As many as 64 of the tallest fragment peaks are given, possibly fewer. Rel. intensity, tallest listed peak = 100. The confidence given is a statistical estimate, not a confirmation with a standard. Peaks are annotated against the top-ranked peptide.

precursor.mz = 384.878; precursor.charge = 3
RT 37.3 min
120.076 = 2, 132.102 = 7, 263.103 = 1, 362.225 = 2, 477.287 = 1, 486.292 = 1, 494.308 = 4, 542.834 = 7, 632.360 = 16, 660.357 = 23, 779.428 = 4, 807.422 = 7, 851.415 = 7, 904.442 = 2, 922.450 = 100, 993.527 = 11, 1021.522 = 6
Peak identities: 922.450 is b8; 660.357 is b6; 632.360 is a6; 993.527 is a9; 132.102 is y1; 807.422 is b7; 1021.522 is b9; 779.428 is a7; 904.442 is b8-H2O; 263.103 is FD internal
Best match: APRTPHFDVI
Confidence: probable, 90%
Mods: none
Formula: C53H81N15O14
Share of listed intensity explained: 88%
Backbone bonds with an ion: 4 of 9
From protein: 5-taurinomethyluridine-[tRNA] synthase subunit MTO1, mitochondrial (MTO1, Q9Y2Z2)
Location: 31-40
Protein's organism: Homo sapiens
Neutral mass: 1151.612 Da
Order not shown by the fragments: A1-H6

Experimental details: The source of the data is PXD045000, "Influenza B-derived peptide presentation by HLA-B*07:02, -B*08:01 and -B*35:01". Organism: Homo sapiens. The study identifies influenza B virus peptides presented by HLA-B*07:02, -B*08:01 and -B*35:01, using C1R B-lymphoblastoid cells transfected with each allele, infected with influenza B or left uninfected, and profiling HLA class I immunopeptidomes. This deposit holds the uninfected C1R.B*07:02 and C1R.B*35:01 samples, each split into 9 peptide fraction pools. Protease digestion: not performed. Instrument: Q Exactive.